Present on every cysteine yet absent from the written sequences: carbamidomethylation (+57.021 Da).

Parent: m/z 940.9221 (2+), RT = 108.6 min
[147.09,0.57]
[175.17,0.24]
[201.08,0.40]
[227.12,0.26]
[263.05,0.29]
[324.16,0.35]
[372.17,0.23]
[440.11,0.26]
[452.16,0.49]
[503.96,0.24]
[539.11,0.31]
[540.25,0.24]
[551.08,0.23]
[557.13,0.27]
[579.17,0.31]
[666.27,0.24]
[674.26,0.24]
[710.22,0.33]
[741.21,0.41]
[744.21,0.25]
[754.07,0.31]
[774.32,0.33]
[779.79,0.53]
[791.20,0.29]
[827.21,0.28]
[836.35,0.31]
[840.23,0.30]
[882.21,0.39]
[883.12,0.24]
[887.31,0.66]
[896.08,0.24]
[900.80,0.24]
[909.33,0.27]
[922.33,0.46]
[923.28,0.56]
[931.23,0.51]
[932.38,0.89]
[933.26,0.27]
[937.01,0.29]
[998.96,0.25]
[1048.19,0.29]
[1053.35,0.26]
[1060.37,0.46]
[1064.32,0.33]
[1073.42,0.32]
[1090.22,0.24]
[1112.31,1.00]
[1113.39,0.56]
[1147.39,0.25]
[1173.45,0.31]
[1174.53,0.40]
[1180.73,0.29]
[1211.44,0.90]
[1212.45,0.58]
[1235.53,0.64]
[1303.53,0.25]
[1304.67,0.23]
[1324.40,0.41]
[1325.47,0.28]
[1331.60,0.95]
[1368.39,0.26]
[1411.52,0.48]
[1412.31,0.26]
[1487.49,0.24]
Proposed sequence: EVLQSLVDDGM[Oxidation]VDCER
Est. probability: 0.99
Formula: C75H125N21O31S2; Monoisotopic mass: 1879.8292 Da; Mass error: +0.2 ppm; Backbone bonds with an ion: 7 of 15; Source protein: Meiotic nuclear division protein 1 homolog (Mnd1, Q8K396); Protein positions: 49-64; Taxon: Mus musculus; Observed mass: 1879.830 Da
Peak annotations:
m/z 175.17: y1
m/z 201.08: a2
m/z 324.16: b3-H2O
m/z 452.16: b4-H2O
m/z 557.13: b5
m/z 579.17: y4
m/z 882.21: y7
m/z 883.12: y7 M+1
m/z 1112.31: y9
m/z 1113.39: y9 M+1
m/z 1211.44: y10
m/z 1212.45: y10 M+1
m/z 1324.40: y11
m/z 1325.47: y11 M+1
m/z 1411.52: y12

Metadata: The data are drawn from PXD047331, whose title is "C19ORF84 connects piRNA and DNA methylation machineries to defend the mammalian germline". Sample: Mus musculus. Digested with trypsin. The spectra come from Orbitrap Fusion Lumos, and fragmentation was by HCD. MS2 resolution: low (0.5 m/z tolerance).